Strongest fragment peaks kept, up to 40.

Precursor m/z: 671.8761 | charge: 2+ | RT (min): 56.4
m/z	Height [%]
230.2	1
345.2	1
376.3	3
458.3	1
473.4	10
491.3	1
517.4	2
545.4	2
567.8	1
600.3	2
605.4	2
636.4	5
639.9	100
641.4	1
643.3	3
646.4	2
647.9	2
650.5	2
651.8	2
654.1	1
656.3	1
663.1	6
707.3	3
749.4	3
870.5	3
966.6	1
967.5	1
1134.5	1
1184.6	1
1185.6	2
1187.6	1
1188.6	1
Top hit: [TMT6plex]-M[Oxidation]LTFIM[Oxidation]VAR (more likely than not)
Labelled peaks: 345.2 y3; 605.4 y5; 473.4 b2-NH3; 663.1 p-H2O²⁺

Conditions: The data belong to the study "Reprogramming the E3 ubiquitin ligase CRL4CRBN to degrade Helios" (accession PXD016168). Derived from Homo sapiens. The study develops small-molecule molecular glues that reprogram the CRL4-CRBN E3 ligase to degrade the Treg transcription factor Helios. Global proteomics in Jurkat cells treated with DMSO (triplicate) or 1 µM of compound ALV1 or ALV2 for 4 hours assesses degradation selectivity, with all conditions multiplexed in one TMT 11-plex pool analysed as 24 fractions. The sample: run type: fraction series; strain: Jurkat; material: cells; health: T-cell acute lymphoblastic leukemia cell line; time: 4 hours; tmt channels: vehicle (DMSO) x3, ALV1 1 µM, ALV2 1 µM; fraction: 7. Proteins were cut into peptides with trypsin. The peptide ions were fragmented by CID; the mass spectrometer was Orbitrap Fusion Lumos. The fragment scans are low resolution (about ±0.5 m/z).